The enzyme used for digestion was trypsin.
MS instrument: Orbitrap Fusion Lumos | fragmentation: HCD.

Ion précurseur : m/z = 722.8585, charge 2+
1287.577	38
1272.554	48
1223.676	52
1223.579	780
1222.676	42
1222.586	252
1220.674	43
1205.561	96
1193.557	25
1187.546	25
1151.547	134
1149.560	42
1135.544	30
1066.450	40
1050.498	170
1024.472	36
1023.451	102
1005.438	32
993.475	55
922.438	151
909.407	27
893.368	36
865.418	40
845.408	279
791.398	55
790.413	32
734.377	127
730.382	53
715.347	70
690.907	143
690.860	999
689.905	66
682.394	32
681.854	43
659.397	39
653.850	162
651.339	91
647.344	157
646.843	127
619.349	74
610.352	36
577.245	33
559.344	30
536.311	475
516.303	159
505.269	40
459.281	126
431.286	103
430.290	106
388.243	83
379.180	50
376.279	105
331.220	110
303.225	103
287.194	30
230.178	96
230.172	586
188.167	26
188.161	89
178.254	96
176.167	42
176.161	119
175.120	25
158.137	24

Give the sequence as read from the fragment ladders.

With m/z 722.8585 and charge 2+, the precursor has a neutral mass of 1443.702 Da.

Take water plus a proton (19.018) as the start and read the y series from the C-terminus:
y1 376.279: +357.261 = K(+229.16)
y2 536.311: +160.032 = C(+57.02)
y3 651.339: +115.028 = D
MH+ minus the last y ion: 793.37 = a gap, not read here

b ladder as read from the N-terminus, with a proton (1.007) as the base:
b1 331.220: +330.213 = T with the terminal +229.16
b2 388.243: +57.023 = G
b3 459.281: +71.038 = A
b4 516.303: +57.022 = G
b5 647.344: +131.041 = M
b7 909.407: +262.063 = tentatively D + M(+15.99), or M + M, order unknown
Subtracting water and the last b ion from MH+: 517.29 = tentatively C(+57.02) + K(+229.16), order unknown

b 647.344 plus y 651.339 differs from the neutral mass plus two protons by 147.03 = M(+15.99)

[TMT6plex]-TGAGMM[Oxidation]DC[Carbamidomethyl]K[TMT6plex], calculated mass 1443.693 Da, is the peptide that was matched.

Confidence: 98%
Marked peaks: 230.172 tag ion; 303.225 a1; 331.220 b1; 376.279 y1; 388.243 b2; 431.286 a3; 459.281 b3; 516.303 b4; 536.311 y2; 619.349 a5; 647.344 b5; 651.339 y3; 690.860 precursor-CH4SO^2; 730.382 b6-CH4SO; 734.377 y4-CH4SO; 845.408 b7-CH4SO; 865.418 y5-CH4SO; 909.407 b7; 922.438 y6-CH4SO; 993.475 y7-CH4SO; 1005.438 b8-CH4SO; 1050.498 y8-CH4SO